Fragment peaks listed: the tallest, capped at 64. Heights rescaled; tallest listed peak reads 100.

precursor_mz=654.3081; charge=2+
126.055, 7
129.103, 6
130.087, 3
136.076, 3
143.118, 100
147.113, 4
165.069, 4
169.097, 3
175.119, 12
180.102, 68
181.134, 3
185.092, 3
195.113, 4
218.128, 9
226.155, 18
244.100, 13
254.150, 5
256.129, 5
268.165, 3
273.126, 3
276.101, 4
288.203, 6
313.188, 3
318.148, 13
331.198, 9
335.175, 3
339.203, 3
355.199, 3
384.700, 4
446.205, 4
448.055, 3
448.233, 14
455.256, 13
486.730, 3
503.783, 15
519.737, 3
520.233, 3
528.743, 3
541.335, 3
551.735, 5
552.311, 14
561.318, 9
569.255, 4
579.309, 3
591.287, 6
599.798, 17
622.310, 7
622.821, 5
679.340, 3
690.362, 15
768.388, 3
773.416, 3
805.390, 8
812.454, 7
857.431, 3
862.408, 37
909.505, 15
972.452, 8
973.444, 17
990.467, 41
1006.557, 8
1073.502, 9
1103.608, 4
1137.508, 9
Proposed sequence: [+57.0215]-LM[+15.9949]QGDEIC[+57.0215]LR
Estimated confidence: 85%
PTMs: carbamidomethylation on the N-terminus, oxidation on M2 and carbamidomethylation on C8 | Theoretical neutral mass: 1306.6010 Da | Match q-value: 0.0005 | Protein: Regulator of nonsense transcripts 1 (UPF1, Q92900) | Position in protein: 367-376
Fragment assignments:
a1: 143.118
y1: 175.119
b2-CH4SO: 254.150
int M[+15.9949]Q: 276.101
y2: 288.203
b2: 318.148
b3: 446.205
y3: 448.233
y8-H2O 2+: 486.730
y4: 561.318
y9 2+: 569.255
parent-CH4SO 2+: 622.310
y5: 690.362
y6: 805.390
y7: 862.408
y8-H2O: 972.452
y8-NH3: 973.444
y8: 990.467
y9-CH4SO: 1073.502
y9: 1137.508

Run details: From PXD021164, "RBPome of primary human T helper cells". Sampled organism(s): Homo sapiens. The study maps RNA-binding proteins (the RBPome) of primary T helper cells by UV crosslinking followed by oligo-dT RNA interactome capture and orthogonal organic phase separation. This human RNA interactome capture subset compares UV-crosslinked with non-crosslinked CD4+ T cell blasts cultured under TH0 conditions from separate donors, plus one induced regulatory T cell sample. Proteolysis: trypsin. Which instrument and fragmentation? Q Exactive HF and HCD.